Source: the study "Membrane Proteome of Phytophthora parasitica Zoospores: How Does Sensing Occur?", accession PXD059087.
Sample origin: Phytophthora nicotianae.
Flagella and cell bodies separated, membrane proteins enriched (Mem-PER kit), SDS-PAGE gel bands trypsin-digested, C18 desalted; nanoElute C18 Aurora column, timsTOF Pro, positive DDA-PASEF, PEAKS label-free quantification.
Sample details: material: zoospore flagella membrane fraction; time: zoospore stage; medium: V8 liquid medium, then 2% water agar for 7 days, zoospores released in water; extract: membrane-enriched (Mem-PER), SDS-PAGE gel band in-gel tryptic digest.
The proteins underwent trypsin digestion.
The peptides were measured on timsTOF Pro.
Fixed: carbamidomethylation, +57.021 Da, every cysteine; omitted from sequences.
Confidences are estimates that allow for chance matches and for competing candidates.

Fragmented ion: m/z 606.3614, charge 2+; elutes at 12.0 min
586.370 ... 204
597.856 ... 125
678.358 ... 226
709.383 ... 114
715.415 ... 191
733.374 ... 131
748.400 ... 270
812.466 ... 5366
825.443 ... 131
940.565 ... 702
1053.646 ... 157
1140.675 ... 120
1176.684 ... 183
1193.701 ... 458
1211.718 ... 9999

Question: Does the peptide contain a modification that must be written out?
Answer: None.

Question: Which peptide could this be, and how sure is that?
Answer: ASLKPEAQVIR 99%

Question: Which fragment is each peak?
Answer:
| m/z | ion |
|---|---|
| 586.370 | y5 |
| 597.856 | parent-NH3^2+ |
| 715.415 | y6 |
| 812.466 | y7 |
| 825.443 | b8 |
| 940.565 | y8 |
| 1053.646 | y9 |
| 1140.675 | y10 |
| 1211.718 | parent |

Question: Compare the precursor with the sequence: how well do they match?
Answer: Computed m/z 606.3590, giving +4.0 ppm error.

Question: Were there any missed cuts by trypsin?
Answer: Zero.

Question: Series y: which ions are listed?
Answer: y5, y6, y7, y8, y9 and y10.

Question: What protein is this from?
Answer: Plasma membrane ATPase (L917_03769, W2LPP5), residues 128 to 138; the same sequence is also encoded elsewhere (other genes: 1).